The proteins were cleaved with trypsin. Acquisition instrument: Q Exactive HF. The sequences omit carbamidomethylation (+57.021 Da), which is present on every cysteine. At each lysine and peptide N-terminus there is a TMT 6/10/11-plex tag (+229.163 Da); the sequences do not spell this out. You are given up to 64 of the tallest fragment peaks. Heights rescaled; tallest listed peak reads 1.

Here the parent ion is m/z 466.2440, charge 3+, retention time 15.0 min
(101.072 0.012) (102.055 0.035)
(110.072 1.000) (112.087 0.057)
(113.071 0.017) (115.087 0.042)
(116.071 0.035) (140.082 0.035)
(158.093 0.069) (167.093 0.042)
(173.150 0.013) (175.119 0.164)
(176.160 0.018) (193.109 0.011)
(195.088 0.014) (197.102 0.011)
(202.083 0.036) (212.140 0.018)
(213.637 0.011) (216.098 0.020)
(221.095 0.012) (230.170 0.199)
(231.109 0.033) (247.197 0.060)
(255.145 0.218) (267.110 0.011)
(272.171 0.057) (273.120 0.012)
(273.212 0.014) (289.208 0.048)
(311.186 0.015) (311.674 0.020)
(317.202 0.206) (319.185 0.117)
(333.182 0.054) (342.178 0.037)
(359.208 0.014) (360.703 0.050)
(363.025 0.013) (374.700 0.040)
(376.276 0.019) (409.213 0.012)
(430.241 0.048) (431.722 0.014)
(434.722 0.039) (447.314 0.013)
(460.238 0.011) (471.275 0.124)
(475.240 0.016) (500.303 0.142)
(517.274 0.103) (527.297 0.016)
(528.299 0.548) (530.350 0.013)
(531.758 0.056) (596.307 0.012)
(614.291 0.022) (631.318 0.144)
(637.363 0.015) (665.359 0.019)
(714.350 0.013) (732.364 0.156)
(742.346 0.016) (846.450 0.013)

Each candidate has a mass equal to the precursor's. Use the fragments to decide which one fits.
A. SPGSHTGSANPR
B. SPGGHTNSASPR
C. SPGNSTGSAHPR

B. Compare the matched b and y ions: 4 for A, 12 for B and 4 for C.

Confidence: firm
Peak identities: imm H = 110.072, imm R-NH3 = 112.087, y1-NH3 = 158.093, int GH-CO = 167.093, y1 = 175.119, int GH = 195.088, int NS = 202.083, int TN = 216.098, intact tag = 230.170, y2-NH3 = 255.145, y2 = 272.171, int NSA = 273.120, a1 = 289.208, b1 = 317.202, b5^2 = 333.182, y3-NH3 = 342.178, y3 = 359.208, b6-H2O^2 = 374.700, y4 = 430.241, b7-H2O^2 = 431.722, precursor-H2O^3 = 460.238, b3 = 471.275, b8-H2O^2 = 475.240, a4 = 500.303, y5 = 517.274, b4 = 528.299, y11-H2O^2 = 531.758, y6-NH3 = 614.291, y6 = 631.318, a5 = 637.363, b5 = 665.359, y7-H2O = 714.350, y7 = 732.364